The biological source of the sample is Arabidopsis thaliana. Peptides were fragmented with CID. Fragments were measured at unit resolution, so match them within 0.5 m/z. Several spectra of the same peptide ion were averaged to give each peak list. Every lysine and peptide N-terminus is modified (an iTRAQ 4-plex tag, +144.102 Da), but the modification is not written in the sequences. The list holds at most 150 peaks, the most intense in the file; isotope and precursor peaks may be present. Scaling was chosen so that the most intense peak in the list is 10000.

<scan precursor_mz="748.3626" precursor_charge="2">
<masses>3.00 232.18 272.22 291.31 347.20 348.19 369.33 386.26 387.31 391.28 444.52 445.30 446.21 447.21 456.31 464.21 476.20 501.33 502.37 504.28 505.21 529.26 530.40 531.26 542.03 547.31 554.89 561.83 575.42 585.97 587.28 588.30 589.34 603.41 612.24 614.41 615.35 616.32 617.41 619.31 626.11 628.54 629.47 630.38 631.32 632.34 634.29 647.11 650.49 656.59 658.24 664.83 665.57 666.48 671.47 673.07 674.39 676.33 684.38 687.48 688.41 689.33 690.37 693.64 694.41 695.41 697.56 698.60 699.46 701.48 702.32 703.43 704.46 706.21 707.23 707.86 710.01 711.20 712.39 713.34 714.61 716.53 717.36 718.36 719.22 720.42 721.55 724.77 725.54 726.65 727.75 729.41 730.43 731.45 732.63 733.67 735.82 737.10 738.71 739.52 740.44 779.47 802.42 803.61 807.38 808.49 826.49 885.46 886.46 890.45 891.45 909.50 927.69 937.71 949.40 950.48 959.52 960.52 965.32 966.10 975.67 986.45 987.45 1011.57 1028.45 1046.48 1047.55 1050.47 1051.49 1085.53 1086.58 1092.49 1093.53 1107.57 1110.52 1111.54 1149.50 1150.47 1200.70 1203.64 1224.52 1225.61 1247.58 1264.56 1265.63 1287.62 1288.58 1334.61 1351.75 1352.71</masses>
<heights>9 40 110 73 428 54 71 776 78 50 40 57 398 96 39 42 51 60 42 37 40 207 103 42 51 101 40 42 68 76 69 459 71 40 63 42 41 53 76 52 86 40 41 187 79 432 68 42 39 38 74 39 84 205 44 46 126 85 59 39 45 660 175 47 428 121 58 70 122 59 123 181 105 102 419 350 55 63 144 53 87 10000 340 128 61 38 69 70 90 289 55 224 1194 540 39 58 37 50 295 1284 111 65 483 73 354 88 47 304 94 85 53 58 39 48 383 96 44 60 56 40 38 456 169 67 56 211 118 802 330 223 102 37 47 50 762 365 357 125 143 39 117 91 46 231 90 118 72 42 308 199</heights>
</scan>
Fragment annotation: b2 347.20, y3 386.26, y3 M+1 387.31, b3 446.21, b3 M+1 447.21, b4-H2O 529.26, y5 588.30, y5 M+1 589.34, a5 666.48, y6 689.33, y6 M+1 690.37, b5 694.41, b5 M+1 695.41, p-H2O++ 739.52, y7 802.42, y7 M+1 803.61, b6 807.38, b6 M+1 808.49, y8 949.40, y8 M+1 950.48, y9 1050.47, y9 M+1 1051.49, b9 1110.52, b9 M+1 1111.54, y10 1149.50, y10 M+1 1150.47, y11 1264.56, y11 M+1 1265.63
Best hit: SDVTM[+15.9949]LTSDNPR
P(correct): 99%
Modifications: oxidation on M5 | Elemental formula: C57[13C]3H102N17[15N]O24S | Matched intensity: 30% | From protein: UDP-N-acetylmuramoyl-L-alanyl-D-glutamate--2,6-diaminopimelate ligase MurE homolog, chloroplastic (MURE, F4I3P9) | Protein's organism: Arabidopsis thaliana | Order not fixed by the main ion series: S8-D9, N10-R12